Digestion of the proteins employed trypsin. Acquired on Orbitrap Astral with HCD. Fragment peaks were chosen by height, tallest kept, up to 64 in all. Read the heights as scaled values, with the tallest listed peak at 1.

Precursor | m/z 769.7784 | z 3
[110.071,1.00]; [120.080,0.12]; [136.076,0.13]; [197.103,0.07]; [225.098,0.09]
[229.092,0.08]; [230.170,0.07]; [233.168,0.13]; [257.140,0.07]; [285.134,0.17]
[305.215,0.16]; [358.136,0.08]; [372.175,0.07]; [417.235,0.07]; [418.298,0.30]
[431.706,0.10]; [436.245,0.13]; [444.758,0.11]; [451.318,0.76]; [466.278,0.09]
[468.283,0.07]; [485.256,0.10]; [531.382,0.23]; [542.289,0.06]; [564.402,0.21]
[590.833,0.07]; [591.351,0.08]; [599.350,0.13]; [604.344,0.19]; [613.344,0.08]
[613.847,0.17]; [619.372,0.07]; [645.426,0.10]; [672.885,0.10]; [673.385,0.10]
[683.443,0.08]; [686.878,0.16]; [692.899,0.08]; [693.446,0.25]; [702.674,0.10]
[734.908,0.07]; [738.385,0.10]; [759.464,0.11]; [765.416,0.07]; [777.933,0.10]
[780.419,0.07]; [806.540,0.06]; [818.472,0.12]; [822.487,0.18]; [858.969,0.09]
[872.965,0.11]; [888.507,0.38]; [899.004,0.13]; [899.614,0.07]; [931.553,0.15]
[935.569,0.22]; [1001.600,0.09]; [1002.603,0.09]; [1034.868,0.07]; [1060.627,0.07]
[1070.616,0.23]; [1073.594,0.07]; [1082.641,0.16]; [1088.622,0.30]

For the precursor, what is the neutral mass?
(m/z − 1.00728) × 3 = 2306.313 Da.

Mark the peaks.
- y1 +K(+304.21), 451.318
- y2 +I, 564.402
- y3 +E, 693.446
- y4 +E, 822.487
- y5 +L, 935.569
- y5^2, 468.283
- y6 +F, 1082.641
- b1 +(+304.21)-L, 418.298
- b2 +I, 531.382
- b3 +N, 645.426
- b4 +N, 759.464
- b5 +E, 888.507
- b6 +L, 1001.600
- b7 +S, 1088.622
- b8^2 +H, 613.344
- b9^2 +F, 686.878
- b7-H2O, 1070.616
- b8-H2O^2, 604.344
- b10-NH3^2, 734.908
- a7, 1060.627
- internal-SH-CO, 197.103
- internal-SH, 225.098
- internal-NN, 229.092
- internal-HF-CO, 257.140
- internal-HF, 285.134
- internal-NNE, 358.136
- internal-LEE, 372.175
- internal-LEEI, 485.256
- immonium H, 110.071
- immonium F, 120.080
- whole tag, 305.215
- b6 isotope, 1002.603

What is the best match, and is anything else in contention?
(+304.21)-LINNELSHFLEEIK(+304.21), probability 0.99

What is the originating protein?
Protein S100-B (S100B, P04271), residues 36 to 49.

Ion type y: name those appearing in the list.
y1, y2, y3, y4, y5 and y6.

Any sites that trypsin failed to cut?
No, none.

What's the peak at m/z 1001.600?
The signal at m/z 1001.600 corresponds to b6, namely the first 6 residues (LINNEL), charge 1+.